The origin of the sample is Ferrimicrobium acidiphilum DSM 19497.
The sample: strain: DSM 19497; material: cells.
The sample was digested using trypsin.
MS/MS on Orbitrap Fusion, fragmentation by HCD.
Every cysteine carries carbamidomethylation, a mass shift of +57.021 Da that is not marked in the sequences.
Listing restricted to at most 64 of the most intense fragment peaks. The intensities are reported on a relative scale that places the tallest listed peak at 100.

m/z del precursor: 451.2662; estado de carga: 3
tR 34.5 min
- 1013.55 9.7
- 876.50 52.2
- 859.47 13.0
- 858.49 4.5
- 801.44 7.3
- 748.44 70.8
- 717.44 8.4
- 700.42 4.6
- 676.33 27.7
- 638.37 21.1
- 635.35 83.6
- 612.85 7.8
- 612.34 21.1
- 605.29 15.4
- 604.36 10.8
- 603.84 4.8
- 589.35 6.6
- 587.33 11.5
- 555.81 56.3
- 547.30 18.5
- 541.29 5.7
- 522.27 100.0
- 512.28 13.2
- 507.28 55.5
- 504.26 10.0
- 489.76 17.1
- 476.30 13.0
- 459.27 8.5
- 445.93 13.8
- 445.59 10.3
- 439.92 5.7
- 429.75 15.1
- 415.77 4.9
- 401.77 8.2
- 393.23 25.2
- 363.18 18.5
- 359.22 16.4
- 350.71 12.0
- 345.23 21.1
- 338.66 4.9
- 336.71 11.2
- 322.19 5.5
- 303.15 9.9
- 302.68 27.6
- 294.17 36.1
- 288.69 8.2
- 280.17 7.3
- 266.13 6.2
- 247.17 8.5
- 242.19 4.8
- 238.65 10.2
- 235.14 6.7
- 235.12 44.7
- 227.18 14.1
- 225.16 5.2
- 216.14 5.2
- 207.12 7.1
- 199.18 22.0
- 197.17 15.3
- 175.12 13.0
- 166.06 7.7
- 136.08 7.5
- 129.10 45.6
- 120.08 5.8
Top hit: KLPHQLIEAFR
Chance of being right: 0.99
Alternatives: none
Monoisotopic mass: 1350.7772 Da
Share of listed intensity explained: 74%
Bonds covered: 9 of 10
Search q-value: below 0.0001
Source protein: GTPase HflX (hflX, A0A0D8FWB6)
Protein positions: 262-272
Precursor neutral mass: 1350.777 Da
Residues whose order the peaks leave open: K1-L2
What each peak is: y4 at 522.27 | y5 at 635.35 | y6 at 748.44 | y9²⁺ at 555.81 | y8²⁺ at 507.28 | y7 at 876.50 | int(PH) at 235.12 | b5-NH3²⁺ at 294.17 | b5²⁺ at 302.68 | y3 at 393.23 | int(LI-CO) at 199.18 | int(PHQ) at 363.18 | y9-NH3²⁺ at 547.30 | b6²⁺ at 359.22 | y7-H2O²⁺ at 429.75 | int(LI) at 227.18 | precursor-NH3³⁺+i at 445.93 | b4 at 476.30 | y1 at 175.12 | y7-NH3 at 859.47 | b6-NH3²⁺ at 350.71 | b5-NH3 at 587.33 | b5 at 604.36 | precursor-NH3³⁺ at 445.59 | b4²⁺ at 238.65 | y4-H2O at 504.26 | y8 at 1013.55 | b4-NH3 at 459.27 | b6 at 717.44 | int(PH-CO) at 207.12 | b10²⁺ at 589.35 | int(HQ) at 266.13 | Imm-F at 120.08 | y2 at 322.19 | b2-NH3 at 225.16 | b7²⁺ at 415.77 | b2 at 242.19 | y10-NH3²⁺ at 603.84 | b6-NH3 at 700.42 | y7-H2O at 858.49